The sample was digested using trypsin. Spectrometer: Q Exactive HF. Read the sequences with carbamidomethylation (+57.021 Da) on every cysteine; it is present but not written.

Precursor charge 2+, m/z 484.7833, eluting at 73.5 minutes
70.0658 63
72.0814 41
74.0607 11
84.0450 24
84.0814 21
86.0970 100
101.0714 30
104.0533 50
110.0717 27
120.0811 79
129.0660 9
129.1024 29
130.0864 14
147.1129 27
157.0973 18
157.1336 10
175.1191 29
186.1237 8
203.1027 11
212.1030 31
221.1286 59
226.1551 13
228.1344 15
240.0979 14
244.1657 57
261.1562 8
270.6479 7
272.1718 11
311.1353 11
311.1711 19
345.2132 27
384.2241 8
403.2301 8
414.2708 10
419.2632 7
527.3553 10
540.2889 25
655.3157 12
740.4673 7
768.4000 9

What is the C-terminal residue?
K = lysine.

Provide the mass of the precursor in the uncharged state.
First m/z − 1.00728, then × 2: 967.552 Da.

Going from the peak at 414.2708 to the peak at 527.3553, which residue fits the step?
A gap of 113.0845 fits leucine or isoleucine (L/I), residue mass 113.0841.

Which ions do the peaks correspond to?
147.1129	y1
244.1657	y2
414.2708	y4
527.3553	y5
740.4673	y7
419.2632	y8 2+
129.1024	y1-H2O
130.0864	y1-NH3
226.1551	y2-H2O
311.1711	internal PNV
384.2241	internal NVIG
70.0658	imm P
72.0814	imm V
84.0814	imm K-NH3
86.0970	imm L/I
104.0533	imm M

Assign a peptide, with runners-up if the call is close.
  MPNVIGLPK | 0.99

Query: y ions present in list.
y1, y2, y4, y5, y7 and y8.

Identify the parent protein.
Serine/threonine-protein kinase PrkC (prkC, A0A0U1MJC3), residues 447 to 455 (shared; other genes: 6).